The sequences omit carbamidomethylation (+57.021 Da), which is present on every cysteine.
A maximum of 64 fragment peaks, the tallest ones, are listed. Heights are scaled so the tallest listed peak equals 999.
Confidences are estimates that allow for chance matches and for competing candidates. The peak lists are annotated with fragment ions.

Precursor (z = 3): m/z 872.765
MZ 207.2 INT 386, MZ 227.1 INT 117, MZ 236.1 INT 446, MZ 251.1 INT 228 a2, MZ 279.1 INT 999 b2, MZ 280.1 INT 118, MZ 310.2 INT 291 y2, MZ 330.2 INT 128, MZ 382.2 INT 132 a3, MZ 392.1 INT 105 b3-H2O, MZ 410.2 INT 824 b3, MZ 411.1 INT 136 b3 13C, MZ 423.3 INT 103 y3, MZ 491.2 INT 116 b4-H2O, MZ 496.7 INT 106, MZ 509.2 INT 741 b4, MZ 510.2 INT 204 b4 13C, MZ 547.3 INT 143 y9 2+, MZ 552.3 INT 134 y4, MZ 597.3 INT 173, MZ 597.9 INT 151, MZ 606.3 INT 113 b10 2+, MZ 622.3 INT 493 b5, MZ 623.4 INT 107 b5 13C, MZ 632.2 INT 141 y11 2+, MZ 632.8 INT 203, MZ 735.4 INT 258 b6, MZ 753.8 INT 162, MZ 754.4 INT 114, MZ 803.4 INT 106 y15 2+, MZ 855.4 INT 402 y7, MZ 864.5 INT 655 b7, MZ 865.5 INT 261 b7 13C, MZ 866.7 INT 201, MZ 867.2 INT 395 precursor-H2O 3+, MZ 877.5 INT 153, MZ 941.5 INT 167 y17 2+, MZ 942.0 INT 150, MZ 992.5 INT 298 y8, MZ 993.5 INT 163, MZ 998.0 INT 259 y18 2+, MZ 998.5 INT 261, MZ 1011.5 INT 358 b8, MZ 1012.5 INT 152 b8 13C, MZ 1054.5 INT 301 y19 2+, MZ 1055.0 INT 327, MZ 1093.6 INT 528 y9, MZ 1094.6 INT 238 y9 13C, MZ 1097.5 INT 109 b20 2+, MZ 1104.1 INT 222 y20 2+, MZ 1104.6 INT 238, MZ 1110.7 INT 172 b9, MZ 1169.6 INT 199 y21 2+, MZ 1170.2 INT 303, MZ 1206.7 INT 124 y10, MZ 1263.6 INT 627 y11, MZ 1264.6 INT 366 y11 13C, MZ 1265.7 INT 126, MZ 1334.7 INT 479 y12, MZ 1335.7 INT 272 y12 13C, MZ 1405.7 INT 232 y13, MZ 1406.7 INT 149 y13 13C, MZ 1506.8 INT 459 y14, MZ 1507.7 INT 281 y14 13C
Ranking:
#1 [Delta:H(2)C(2)]-DHMVLLEFVTAAGITHGMDELYK [65%]

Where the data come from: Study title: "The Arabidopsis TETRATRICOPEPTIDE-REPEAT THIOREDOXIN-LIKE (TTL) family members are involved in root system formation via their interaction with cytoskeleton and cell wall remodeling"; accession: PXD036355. The origin of the sample is Arabidopsis thaliana. The sample: material: seedlings (2-week-old); extract: anti-GFP immunoprecipitate. Enzymatic digestion was performed using trypsin. Instrument: Orbitrap Fusion. Fragment m/z values are accurate only to about 0.5.